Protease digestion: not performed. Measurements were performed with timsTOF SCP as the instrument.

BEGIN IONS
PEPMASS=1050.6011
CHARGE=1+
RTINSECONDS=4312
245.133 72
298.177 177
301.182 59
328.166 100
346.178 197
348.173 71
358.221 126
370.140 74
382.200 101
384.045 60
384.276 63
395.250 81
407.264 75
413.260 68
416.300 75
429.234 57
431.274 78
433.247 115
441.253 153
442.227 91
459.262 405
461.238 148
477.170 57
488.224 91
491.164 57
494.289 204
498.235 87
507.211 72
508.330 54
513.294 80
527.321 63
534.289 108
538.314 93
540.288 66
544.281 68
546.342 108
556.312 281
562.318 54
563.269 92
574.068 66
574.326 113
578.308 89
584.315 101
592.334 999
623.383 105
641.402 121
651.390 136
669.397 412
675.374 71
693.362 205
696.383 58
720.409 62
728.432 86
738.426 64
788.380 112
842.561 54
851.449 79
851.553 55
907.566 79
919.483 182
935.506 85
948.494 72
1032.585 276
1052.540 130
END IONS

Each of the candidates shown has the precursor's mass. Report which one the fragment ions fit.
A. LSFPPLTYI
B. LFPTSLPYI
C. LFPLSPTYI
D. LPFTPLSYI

Option D: LPFTPLSYI. Ion matches (b and y): 1 for A, 5 for B, 3 for C and 8 for D.

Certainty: near certain, 99%
Fragment annotation: 245.133 [internal-PF]; 298.177 [internal-PLS]; 328.166 [internal-PFT-H2O]; 346.178 [internal-PFT]; 358.221 [b3]; 382.200 [y3]; 441.253 [b4-H2O]; 459.262 [b4]; 461.238 [internal-PLSY]; 538.314 [b5-H2O]; 556.312 [b5]; 574.326 [y5-H2O]; 592.334 [y5]; 641.402 [a6]; 651.390 [b6-H2O]; 669.397 [b6]; 675.374 [y6-H2O]; 693.362 [y6]; 738.426 [b7-H2O]; 919.483 [b8]; 1032.585 [prec-H2O]